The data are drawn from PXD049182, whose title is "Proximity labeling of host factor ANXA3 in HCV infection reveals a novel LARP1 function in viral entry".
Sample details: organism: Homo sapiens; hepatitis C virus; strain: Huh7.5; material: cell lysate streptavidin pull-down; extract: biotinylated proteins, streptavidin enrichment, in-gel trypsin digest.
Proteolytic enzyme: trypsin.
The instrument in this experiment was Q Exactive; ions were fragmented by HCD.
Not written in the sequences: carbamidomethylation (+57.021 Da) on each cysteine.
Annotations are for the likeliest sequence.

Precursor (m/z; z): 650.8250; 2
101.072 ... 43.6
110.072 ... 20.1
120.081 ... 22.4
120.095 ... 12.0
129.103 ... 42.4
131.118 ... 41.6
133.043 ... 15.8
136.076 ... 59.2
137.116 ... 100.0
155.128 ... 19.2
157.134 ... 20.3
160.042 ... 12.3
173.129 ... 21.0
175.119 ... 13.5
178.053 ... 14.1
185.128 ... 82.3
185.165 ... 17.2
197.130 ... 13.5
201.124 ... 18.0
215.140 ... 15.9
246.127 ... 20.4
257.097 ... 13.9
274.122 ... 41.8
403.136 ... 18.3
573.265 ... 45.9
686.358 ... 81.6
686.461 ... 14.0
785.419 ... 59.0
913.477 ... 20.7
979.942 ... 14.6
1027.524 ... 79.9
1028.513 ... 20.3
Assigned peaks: y1 at 185.128 | y4 at 573.265 | y5 at 686.358 | y6 at 785.419 | y7 at 913.477 | y8 at 1027.524 | b2 at 274.122 | a2 at 246.127 | Imm-Q at 101.072 | Imm-C(cam) at 133.043
Best candidate: ICNQVLVCER[Label:13C(6)15N(4)]
ID confidence: 99%
Modifications: a heavy SILAC label on R10 | Calculated mass: 1299.6303 Da | Matched intensity: 47% | Source protein: Succinate--CoA ligase [ADP-forming] subunit beta, mitochondrial (SUCLA2, Q9P2R7) | Stretches of unproven order: I1-C2, V7-E9